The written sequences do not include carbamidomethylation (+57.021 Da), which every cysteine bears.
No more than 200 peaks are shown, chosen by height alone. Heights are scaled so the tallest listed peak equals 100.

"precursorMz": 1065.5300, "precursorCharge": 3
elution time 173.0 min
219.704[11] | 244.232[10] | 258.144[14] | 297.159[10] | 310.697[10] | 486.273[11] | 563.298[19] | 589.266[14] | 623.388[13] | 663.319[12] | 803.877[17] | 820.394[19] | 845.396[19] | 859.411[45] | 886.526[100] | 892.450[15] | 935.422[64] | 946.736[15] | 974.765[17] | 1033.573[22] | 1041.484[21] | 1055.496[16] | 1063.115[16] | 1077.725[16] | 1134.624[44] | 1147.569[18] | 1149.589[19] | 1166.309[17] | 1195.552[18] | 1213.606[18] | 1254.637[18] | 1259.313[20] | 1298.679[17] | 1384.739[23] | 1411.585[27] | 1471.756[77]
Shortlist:
- ASFHTPFAPLGQSPEGVSSYTFPLIMGSLR | fairly high, 90%
Modifications: none
Elemental formula: C147H220N36O42S
Calculated monoisotopic mass: 3193.5907 Da
Precursor error: -7.0 ppm
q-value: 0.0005
Protein match: Delta(3),Delta(2)-enoyl-CoA isomerase (ech-4, Q09603)
Protein positions: 257-286
Taxon: Caenorhabditis elegans
Neutral mass: 3193.568 Da
Assignments: 258.144: internal GSL, 563.298: y5, 803.877: b16-18^2, 859.411: b8, 886.526: y8, 1033.573: y9, 1134.624: y10, 1254.637: b12, 1384.739: y12, 1471.756: y13

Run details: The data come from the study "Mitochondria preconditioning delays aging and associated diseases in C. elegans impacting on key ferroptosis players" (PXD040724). Biological source: Caenorhabditis elegans. Sample details: material: whole worms; extract: tryptic digest of worm lysate. The sample was digested using trypsin. The data come from Q Exactive.